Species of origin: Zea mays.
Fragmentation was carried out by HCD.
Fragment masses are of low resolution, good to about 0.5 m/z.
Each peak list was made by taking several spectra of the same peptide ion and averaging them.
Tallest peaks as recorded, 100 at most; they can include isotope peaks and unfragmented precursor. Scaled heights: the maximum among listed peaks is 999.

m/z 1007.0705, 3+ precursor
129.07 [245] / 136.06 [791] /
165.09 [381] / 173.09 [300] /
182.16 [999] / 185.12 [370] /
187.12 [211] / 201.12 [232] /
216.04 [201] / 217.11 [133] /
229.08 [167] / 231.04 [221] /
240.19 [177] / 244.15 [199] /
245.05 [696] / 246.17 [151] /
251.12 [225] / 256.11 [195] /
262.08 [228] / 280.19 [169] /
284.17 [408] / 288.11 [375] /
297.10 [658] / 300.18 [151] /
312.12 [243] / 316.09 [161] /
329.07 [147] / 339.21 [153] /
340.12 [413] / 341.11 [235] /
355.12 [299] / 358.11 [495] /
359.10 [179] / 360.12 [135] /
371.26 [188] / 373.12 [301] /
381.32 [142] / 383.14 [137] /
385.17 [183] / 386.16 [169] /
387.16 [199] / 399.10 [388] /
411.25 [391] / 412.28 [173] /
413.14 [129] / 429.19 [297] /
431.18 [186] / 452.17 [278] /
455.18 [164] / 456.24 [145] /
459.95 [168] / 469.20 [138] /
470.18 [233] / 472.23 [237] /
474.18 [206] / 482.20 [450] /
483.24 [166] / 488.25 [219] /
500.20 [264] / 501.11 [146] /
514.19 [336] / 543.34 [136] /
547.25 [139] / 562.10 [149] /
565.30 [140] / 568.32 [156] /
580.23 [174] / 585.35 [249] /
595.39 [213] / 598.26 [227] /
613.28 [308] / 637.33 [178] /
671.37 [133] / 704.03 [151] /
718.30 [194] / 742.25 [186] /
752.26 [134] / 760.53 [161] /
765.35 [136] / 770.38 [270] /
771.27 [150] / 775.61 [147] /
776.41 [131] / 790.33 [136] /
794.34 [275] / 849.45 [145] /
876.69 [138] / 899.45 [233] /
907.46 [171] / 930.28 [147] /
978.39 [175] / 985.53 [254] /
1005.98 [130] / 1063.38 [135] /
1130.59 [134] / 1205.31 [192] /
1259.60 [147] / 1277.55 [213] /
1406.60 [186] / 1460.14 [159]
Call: EDLAALEKDYEEVGAEGADDEGDEGDDY
ID confidence: very high
Molecular formula: C124H179N29O59
Intensity explained: 36%
Bond coverage: 13 of 27
Peak assignments: immonium Y at 136.06; y1+ at 182.16; b2+ at 245.05; y2+ at 297.10; b3-H2O+ at 340.12; b3+ at 358.11; b4-H2O+ at 411.25; b4+ at 429.19; y4+ at 469.20; a5+ at 472.23; b5-H2O+ at 482.20; b5-H2O+ 13C at 483.24; b5+ at 500.20; a6+ at 585.35; y5+ at 598.26; b6+ at 613.28; b12++ at 704.03; y7-H2O+ at 752.26; y7+ at 770.38; y7+ 13C at 771.27; b9+ at 985.53; y21-H2O++ or b10-H2O+ at 1130.59; b11-H2O+ at 1259.60; b11+ at 1277.55; b12+ at 1406.60